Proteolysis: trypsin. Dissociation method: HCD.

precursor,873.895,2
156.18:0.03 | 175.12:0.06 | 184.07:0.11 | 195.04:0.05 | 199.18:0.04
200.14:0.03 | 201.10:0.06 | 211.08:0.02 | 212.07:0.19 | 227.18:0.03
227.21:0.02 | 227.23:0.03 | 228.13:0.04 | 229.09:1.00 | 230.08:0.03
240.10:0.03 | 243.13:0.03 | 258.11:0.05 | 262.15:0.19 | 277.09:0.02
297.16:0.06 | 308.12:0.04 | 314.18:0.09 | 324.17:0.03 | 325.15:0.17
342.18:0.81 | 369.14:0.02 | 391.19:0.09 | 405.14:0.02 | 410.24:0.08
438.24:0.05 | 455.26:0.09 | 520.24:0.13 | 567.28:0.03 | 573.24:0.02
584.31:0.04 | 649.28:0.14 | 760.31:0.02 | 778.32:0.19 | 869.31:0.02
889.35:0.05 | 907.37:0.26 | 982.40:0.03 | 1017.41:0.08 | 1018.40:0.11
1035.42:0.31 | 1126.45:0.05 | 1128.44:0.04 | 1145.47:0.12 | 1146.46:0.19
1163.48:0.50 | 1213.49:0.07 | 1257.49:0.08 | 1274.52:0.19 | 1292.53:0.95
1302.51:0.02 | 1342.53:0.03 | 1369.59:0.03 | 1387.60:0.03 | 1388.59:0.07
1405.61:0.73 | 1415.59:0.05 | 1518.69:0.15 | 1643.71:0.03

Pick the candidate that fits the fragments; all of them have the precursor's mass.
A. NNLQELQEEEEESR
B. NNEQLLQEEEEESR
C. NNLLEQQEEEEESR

Candidate C. Counting the matched b and y ions gives 12 for A, 10 for B and 16 for C.

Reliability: 0.99
Fragment matches:
y1	175.12
internal LL-CO	199.18
internal NL-CO	200.14
a2	201.10
b2-H2O	211.08
b2-NH3	212.07
internal LL	227.18
internal NL	228.13
b2	229.09
internal EQ-H2O	240.10
internal LE	243.13
internal EQ	258.11
y2	262.15
a3	314.18
b3-H2O	324.17
b3-NH3	325.15
b3	342.18
y3	391.19
b4-NH3	438.24
b4	455.26
y4	520.24
b5-NH3	567.28
y9-H2O++	573.24
b5	584.31
y5	649.28
y6-H2O	760.31
y6	778.32
y7-H2O	889.35
y7	907.37
y8-H2O	1017.41
y8-NH3	1018.40
y8	1035.42
y9-H2O	1145.47
y9-NH3	1146.46
y9	1163.48
y10-H2O	1274.52
y10	1292.53
y11-H2O	1387.60
y11-NH3	1388.59
y11	1405.61
y12	1518.69